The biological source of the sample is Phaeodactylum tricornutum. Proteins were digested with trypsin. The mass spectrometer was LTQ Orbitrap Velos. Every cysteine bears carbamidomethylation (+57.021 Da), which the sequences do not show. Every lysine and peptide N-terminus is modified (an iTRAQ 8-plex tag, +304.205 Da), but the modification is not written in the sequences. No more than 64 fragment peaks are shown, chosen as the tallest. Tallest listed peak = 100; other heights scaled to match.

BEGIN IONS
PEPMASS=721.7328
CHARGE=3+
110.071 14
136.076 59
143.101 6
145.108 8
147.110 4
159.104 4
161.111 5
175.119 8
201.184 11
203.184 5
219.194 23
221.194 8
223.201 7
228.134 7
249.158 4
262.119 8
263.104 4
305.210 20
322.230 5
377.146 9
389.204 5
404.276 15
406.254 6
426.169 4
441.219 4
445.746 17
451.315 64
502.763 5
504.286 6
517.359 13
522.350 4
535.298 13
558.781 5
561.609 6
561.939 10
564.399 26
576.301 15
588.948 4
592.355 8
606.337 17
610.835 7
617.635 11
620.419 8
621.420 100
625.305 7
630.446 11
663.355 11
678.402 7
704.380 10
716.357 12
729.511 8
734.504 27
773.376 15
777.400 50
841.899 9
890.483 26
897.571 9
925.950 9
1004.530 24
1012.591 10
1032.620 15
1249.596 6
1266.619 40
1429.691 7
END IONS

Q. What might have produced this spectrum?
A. TEAGNLNFDYLGLK
Conf.: 99%

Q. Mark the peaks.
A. {"136.076": "Imm-Y", "228.134": "int(NL)", "262.119": "int(NF)", "305.210": "intact tag", "377.146": "int(NFD)", "406.254": "b1", "451.315": "y1", "535.298": "b2", "564.399": "y2", "606.337": "b3", "621.420": "y3", "663.355": "b4", "734.504": "y4", "777.400": "b5", "890.483": "b6", "897.571": "y5", "1004.530": "b7", "1012.591": "y6", "1249.596": "b9-NH3", "1266.619": "b9", "1429.691": "b10"}

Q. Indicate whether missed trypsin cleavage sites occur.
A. None.

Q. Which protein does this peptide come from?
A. Chlorophyll a-b binding protein, chloroplastic (PTTT1_LOCUS40179, A0A8J9X6J9), residues 62 to 75.

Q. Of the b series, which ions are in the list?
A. b1, b2, b3, b4, b5, b6, b7, b9 and b10.